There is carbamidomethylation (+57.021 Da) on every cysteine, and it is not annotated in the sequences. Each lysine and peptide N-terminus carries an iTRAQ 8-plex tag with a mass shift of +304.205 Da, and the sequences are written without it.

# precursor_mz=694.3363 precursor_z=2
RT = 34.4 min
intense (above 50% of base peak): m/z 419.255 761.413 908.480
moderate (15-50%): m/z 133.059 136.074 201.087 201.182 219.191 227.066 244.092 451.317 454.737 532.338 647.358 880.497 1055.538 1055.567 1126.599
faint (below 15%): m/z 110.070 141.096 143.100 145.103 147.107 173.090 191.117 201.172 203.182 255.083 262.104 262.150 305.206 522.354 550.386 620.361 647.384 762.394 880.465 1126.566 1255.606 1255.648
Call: NIDNFFAEN
Assignment confidence: 99%
Mods: only the fixed ones; Molecular formula: C55[13C]7H90N15[15N]O20; Precursor mass error: -10.2 ppm; Share of listed intensity explained: 54%; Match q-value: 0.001; Precursor neutral mass: 1386.658 Da; Termini: one end was not made by the enzyme
Ion assignments:
133.06	y1
262.10	y2
419.26	b1
532.34	b2
647.36	b3
761.41	b4
908.48	b5
1055.54	b6
1126.60	b7
1255.61	b8
244.09	y2-H2O
173.09	internal AE-CO
201.09	internal AE

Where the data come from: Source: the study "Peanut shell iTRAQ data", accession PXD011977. The sample material stems from Arachis hypogaea. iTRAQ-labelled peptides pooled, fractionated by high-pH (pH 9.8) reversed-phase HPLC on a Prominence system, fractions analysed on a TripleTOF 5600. The sample: run type: fraction series; material: shell; extract: high-pH reversed-phase peptide fraction; itraq channels: mixed treatment conditions. Protease for the digest: trypsin. Acquisition was done on TripleTOF 5600.